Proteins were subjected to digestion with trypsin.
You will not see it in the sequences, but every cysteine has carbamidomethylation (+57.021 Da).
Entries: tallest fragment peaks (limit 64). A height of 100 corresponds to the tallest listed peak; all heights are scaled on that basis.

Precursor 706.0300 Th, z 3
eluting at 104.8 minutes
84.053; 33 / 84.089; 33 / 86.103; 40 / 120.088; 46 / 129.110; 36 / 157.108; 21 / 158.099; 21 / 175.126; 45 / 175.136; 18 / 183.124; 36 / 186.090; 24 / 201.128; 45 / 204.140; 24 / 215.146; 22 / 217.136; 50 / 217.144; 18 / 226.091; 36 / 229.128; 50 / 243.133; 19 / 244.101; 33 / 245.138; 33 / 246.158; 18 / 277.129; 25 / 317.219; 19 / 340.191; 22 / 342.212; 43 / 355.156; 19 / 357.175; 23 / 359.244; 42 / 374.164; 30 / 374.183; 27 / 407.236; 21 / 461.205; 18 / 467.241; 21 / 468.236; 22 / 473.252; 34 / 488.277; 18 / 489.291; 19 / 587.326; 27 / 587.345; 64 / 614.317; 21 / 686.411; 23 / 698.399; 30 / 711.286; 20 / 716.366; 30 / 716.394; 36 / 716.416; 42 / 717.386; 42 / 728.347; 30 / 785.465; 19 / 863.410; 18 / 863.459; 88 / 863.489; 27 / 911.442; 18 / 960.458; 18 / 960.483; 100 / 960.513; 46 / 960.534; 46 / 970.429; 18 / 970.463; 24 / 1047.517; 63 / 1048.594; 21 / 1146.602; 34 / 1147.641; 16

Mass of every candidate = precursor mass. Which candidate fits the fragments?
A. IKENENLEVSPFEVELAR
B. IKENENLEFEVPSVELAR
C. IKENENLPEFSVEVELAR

(A)
Ion types: b and y; matched: 13 for A, 9 for B and 8 for C.

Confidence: 99%
Assigned peaks: immonium R at 129.110, y1-18 at 157.108, y2-17 at 229.128, b4(2+) at 243.133, y2 at 246.158, y3-17 at 342.212, int ENL at 357.175, y3 at 359.244, int PFE at 374.164, int SPFE at 461.205, b4-18 at 467.241, b4-17 at 468.236, y4 at 488.277, y5 at 587.345, b5 at 614.317, y6-18 at 698.399, y6 at 716.394, b6 at 728.347, y7 at 863.459, y8 at 960.513, b8 at 970.463, y9 at 1047.517, y10 at 1146.602